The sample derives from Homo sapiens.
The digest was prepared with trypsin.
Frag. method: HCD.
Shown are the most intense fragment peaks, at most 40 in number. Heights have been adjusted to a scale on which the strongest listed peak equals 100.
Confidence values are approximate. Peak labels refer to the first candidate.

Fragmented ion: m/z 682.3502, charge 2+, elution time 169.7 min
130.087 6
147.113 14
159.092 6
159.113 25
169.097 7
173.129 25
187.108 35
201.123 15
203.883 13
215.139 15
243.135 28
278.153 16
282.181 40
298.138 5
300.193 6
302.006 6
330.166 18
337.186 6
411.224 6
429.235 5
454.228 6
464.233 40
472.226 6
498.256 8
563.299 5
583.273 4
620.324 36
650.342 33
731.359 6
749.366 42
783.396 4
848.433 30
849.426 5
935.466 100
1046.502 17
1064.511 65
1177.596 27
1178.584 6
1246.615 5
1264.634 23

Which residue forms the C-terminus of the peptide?
Lysine, K.

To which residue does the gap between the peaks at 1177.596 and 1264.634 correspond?
A difference of 87.038 is observed; it matches serine (S), residue mass 87.032.

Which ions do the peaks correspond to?
147.11 -> y1, 278.15 -> y2, 464.23 -> y3, 563.30 -> y4, 620.32 -> y5, 749.37 -> y6, 848.43 -> y7, 935.47 -> y8, 1064.51 -> y9, 1177.60 -> y10, 1264.63 -> y11, 187.11 -> b2, 300.19 -> b3, 429.24 -> b4, 130.09 -> y1-NH3, 731.36 -> y6-H2O, 1046.50 -> y9-H2O, 1246.62 -> y11-H2O, 169.10 -> b2-H2O, 282.18 -> b3-H2O, 411.22 -> b4-H2O, 498.26 -> b5-H2O, 783.40 -> b8-H2O, 159.11 -> a2, 173.13 -> int. SL-CO, 201.12 -> int. SL, 215.14 -> int. LE-CO, 243.14 -> int. LE, 330.17 -> int. SLE, 159.09 -> W immonium

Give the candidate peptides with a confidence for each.
VSLESVEGVWMK [near certain, 99%]

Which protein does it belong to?
Titin (TTN, Q8WZ42), residues 2379 to 2390.

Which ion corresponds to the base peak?
The ion at m/z 935.466 is y8, corresponding to the last 8 residues (SVEGVWMK), charge 1+.

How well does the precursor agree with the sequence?
With a calculated m/z of 682.3499, the error comes to +0.4 ppm.

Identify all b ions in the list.
b2, b3 and b4.